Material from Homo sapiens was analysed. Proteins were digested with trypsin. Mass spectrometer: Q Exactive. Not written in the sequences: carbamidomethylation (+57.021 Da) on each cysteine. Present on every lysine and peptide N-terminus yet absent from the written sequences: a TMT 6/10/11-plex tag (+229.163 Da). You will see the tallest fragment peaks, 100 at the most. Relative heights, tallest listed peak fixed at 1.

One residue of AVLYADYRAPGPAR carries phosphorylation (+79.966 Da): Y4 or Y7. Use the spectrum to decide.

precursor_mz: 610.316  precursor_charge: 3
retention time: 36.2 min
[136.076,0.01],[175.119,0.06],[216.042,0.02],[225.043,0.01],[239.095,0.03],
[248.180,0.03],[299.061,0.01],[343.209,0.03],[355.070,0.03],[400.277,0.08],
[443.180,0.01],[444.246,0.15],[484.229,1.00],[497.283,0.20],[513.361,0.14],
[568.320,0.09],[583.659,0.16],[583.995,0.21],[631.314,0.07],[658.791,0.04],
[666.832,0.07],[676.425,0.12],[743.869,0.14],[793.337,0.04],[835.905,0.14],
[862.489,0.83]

Site: Y7. Peptide: AVLYADY[+79.9663]RAPGPAR. The signal assigned to y8²⁺ at 484.229, b4 at 676.425 and b6 at 862.489 is compatible with Y7 and not with Y4.

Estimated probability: 99%
Peak labels: y8²⁺ (484.229), b6 (862.489), y5 (497.283), b3 (513.361), b11²⁺ (743.869), b4 (676.425), y6 (568.320), b2 (400.277), b8²⁺ (631.314), b9²⁺ (666.832), y1 (175.119), y11²⁺ (658.791), y3 (343.209), imm Y(ph) (216.042), imm Y (136.076)